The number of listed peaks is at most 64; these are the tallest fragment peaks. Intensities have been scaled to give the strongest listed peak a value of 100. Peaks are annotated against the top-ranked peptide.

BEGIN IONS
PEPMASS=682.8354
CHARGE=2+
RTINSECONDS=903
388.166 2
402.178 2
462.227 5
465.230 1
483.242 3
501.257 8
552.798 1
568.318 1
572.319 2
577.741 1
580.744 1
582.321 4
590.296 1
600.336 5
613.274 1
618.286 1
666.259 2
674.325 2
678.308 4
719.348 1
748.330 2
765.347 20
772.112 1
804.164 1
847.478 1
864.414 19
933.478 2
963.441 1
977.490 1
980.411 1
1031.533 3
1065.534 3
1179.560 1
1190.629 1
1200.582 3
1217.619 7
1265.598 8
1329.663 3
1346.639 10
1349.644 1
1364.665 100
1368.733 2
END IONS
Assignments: y3 +KWE at 462.23 | y5 +SE at 678.31 | y6 +S at 765.35 | y7 +V at 864.41 | y8 +L at 977.49 | y11 +SNS at 1265.60 | b5 at 501.26 | b6 +V at 600.34 | b10 at 1031.53 | b11 +W at 1217.62 | b6-H2O at 582.32 | b11-NH3 at 1200.58 | p-NH3²⁺ at 674.33 | p at 1364.67
Interpretation: VSNSLVSSEKWE (prob. 0.99)
Calculated mass: 1363.6620 Da
Precursor error: -4.2 ppm
Cleavages seen: 8 of 11
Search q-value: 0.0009
Protein match: Probable histone-binding protein rba-1 (rba-1, P90917)
Protein positions: 397-408
Observed mass: 1363.656 Da

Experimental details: The sample was obtained from Caenorhabditis elegans. The study tests whether the C. elegans METTL13 ortholog METL-13 methylates elongation factor EEF-1A at the N-terminal G2 and at K55, as the human enzyme does. EEF-1A was enriched from wild-type and metl-13(tm6870) mutant worm extracts, and its methylation was measured by LC-MS/MS. Mixed-stage worm extracts; EEF-1A enriched on strong cation exchange spin columns, gel band (~50 kDa) excised, in-gel chymotrypsin or Glu-C digestion, C18 desalting; nanoLC-MS/MS on Q Exactive or timsTOF Pro. Cleavage enzyme: Glu-C.